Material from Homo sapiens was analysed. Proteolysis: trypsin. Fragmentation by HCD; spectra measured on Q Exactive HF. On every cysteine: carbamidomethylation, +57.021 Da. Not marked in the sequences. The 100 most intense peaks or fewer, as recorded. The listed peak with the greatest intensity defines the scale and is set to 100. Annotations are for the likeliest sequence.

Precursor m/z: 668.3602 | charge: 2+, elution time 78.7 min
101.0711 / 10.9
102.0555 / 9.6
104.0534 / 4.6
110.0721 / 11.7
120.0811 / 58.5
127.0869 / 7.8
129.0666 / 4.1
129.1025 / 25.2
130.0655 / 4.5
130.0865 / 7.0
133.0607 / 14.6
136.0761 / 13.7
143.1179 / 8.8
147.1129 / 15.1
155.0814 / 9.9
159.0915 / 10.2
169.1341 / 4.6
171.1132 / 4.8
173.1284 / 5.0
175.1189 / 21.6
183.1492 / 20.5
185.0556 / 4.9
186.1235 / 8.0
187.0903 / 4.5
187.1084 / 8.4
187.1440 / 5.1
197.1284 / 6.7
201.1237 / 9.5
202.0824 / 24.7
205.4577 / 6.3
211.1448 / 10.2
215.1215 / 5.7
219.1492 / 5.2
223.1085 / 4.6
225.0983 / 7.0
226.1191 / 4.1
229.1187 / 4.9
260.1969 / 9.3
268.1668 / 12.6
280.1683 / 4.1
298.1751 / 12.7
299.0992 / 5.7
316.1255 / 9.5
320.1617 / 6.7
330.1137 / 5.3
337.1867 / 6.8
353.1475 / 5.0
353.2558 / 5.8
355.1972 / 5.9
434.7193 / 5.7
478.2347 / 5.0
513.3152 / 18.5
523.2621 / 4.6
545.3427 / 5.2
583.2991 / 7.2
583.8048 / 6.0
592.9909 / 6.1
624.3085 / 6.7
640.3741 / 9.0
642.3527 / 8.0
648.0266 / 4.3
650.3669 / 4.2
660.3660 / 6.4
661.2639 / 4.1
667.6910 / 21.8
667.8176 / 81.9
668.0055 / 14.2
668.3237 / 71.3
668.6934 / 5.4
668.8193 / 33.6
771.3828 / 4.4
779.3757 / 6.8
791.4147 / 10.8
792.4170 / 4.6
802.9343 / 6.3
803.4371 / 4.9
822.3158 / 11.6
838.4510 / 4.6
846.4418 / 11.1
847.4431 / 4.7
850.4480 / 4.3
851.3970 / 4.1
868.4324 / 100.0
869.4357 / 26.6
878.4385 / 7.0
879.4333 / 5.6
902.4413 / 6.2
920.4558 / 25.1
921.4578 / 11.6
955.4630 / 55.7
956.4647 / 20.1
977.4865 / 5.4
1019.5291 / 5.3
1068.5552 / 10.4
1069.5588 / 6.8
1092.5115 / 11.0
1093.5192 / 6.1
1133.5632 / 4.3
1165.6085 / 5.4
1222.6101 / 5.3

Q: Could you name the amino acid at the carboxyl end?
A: Arginine, i.e. R.

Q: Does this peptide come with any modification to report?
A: Nope.

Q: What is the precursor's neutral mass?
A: 1334.706 Da [(m/z − 1.00728) × 2].

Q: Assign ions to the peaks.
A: 120.0811 imm F | 136.0761 imm Y | 143.1179 a2 | 171.1132 b2 | 175.1189 y1 | 268.1668 b3 | 298.1751 internal PLS | 355.1972 internal GPLS | 434.7193 y7^2 | 478.2347 y8^2 | 523.2621 y4 | 583.2991 y10^2 | 583.8048 y10^2+i | 624.3085 y5 | 771.3828 y6 | 851.3970 y7-NH3 | 868.4324 y7 | 869.4357 y7+i | 955.4630 y8 | 956.4647 y8+i | 1068.5552 y9 | 1069.5588 y9+i | 1165.6085 y10 | 1222.6101 y11

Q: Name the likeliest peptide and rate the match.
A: IGPLSPFTNAYR
Estimated confidence: almost certain, 99%

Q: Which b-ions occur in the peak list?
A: b2 and b3.